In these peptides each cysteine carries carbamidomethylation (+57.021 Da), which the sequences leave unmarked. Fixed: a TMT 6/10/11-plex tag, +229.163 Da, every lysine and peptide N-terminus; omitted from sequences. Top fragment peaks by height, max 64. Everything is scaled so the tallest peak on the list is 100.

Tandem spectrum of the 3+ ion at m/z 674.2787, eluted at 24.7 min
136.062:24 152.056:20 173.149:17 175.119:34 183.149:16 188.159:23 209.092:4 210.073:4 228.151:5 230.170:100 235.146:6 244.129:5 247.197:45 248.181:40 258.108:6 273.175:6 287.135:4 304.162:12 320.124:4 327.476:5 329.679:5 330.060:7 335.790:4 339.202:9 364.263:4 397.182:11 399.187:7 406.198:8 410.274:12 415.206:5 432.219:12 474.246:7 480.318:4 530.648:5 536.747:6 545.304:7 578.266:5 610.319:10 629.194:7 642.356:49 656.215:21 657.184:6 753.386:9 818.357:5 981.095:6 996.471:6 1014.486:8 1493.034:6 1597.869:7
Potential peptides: {"S(ph)RDS(ph)GDENEPIQER": 0.99}
Formula: C71[13C]4H124N23[15N]O37P2
Calculated mass: 2019.8139 Da
Intensity explained: 40%
Backbone bonds with an ion: 6 of 13
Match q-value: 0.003
Neutral mass: 2019.814 Da
Order taken from the database: S1-D6, E7-E9
Labelled peaks: 175.119 -> y1, 304.162 -> y2, 432.219 -> y3, 545.304 -> y4, 642.356 -> y5, 1014.486 -> y8, 287.135 -> y2-NH3, 753.386 -> y6-H2O, 996.471 -> y8-H2O, 228.151 -> b2-H3PO4++, 339.202 -> internal-PIQ, 230.170 -> tag ion

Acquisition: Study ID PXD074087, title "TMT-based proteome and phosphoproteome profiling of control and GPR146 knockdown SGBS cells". The sample comes from Homo sapiens. The sample: strain: SGBS; material: preadipocyte cells; extract: TiO2-enriched phosphopeptides; multiplexed conditions: control and GPR146 knockdown, 3 replicates each. Proteins were digested with trypsin. The instrument was Orbitrap Fusion Lumos, and the fragmentation method was HCD.